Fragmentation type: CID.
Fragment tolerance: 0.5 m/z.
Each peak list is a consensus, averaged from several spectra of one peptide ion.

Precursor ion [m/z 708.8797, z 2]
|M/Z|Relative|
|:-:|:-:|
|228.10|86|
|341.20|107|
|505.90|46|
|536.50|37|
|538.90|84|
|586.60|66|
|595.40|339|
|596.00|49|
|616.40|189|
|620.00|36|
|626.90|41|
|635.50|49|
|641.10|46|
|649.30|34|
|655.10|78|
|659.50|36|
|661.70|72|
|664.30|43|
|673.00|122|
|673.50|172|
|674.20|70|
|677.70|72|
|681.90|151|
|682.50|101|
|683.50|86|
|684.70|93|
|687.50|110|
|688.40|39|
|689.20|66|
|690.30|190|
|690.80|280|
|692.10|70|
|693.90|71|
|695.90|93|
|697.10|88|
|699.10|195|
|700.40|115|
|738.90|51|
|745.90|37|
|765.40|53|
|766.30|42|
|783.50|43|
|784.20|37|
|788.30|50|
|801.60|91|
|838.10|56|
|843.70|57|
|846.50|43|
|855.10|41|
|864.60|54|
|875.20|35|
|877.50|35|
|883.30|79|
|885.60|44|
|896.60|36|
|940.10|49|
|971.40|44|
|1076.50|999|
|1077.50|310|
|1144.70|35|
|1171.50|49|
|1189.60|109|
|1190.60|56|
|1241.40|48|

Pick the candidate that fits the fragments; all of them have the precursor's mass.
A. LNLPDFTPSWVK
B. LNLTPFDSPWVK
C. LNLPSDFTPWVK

A - LNLPDFTPSWVK. Matched b and y fragment ions: 11 for A, 9 for B and 7 for C.

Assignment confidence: 99%
Peak identities: 228.10 -> b_2, 341.20 -> b_3, 538.90 -> y_9²⁺, 595.40 -> y_10²⁺, 616.40 -> y_5, 783.50 -> b_7-H2O, 846.50 -> y_7-H2O, 1076.50 -> y_9, 1077.50 -> y_9 iso1, 1189.60 -> y_10, 1190.60 -> y_10 iso1